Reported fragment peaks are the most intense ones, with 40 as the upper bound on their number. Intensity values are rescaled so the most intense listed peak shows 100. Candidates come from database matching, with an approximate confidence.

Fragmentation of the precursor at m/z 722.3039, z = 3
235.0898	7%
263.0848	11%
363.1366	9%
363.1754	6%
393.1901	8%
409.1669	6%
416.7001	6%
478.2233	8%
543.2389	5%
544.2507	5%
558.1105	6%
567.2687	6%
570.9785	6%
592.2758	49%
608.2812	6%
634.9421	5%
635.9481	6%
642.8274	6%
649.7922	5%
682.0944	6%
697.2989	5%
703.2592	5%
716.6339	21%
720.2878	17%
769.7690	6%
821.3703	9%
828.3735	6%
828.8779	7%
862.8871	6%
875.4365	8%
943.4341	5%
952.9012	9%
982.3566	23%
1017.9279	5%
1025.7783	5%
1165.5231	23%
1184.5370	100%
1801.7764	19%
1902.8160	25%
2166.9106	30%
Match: MMTM[Oxidation]NLEDPHQVEDAMEK (75%); M[Oxidation]MTMNLEDPHQVEDAMEK (10%)
Fragment annotation, assuming the first: 821.3703: y7; 592.2758: y10++; 649.7922: y11++; 1801.7764: y15; 1902.8160: y16; 634.9421: y16+++; 263.0848: b2; 982.3566: b8; 1165.5231: y10-H2O; 720.2878: b6-H2O; 235.0898: a2; 716.6339: parent-NH3+++; 363.1754: PHQ internal

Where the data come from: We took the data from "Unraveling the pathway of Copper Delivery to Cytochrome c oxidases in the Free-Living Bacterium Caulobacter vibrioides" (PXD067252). Sample from Caulobacter vibrioides NA1000. Conditions of this sample: strain: NA1000; material: whole cells. The digestion used trypsin. Measured on timsTOF Pro.